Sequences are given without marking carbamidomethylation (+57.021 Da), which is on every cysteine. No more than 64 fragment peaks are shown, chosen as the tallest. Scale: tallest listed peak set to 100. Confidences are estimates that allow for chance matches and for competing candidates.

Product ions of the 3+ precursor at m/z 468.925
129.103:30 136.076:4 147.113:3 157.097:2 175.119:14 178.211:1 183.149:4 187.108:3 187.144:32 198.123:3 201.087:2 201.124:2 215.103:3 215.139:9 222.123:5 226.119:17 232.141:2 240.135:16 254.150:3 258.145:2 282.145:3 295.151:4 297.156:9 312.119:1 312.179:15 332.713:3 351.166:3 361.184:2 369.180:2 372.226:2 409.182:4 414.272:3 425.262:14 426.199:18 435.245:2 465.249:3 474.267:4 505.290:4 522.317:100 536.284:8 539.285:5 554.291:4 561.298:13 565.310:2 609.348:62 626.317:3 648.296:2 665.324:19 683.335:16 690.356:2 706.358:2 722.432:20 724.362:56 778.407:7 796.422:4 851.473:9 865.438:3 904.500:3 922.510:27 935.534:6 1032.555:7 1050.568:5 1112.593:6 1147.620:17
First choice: EKPQAEISPIHR (99%)
PTMs: none; Molecular formula: C61H101N19O19; Explained intensity: 67%; Backbone bonds with an ion: 10 of 11; Peptide ends: one end was not made by the enzyme
Identified fragments: y4 522.317 | y5 609.348 | y8 922.510 | y6 722.432 | b6-H2O 665.324 | int(PQAE) 426.199 | int(PQ) 226.119 | y10 1147.620 | b2-H2O 240.135 | b6 683.335 | y2 312.179 | y3 425.262 | y1 175.119 | int(PQA) 297.156 | y7 851.473 | b5-H2O 536.284 | b7-H2O 778.407 | y9-H2O 1032.555 | y9 1050.568 | int(PQAEI) 539.285 | b5 554.291 | b7 796.422 | y4-NH3 505.290 | y2-NH3 295.151 | int(PQ-CO) 198.123 | b8-H2O 865.438 | y8-H2O 904.500 | b4-H2O 465.249 | int(PQAEIS) 626.317 | int(IS) 201.124 | b2 258.145 | int(AE) 201.087 | y10-H2O^2 565.310

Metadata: Species in the dataset: Spodoptera frugiperda and Trichoplusia ni. Sample details: strain: High Five; material: cells; extract: tryptic peptides, high pH reversed-phase prefractionated; method: MaxQuant Andromeda peak list, HCD FTMS. Proteins were digested with trypsin. Where isotope peaks gave a fragment's charge, it was converted to its singly charged m/z.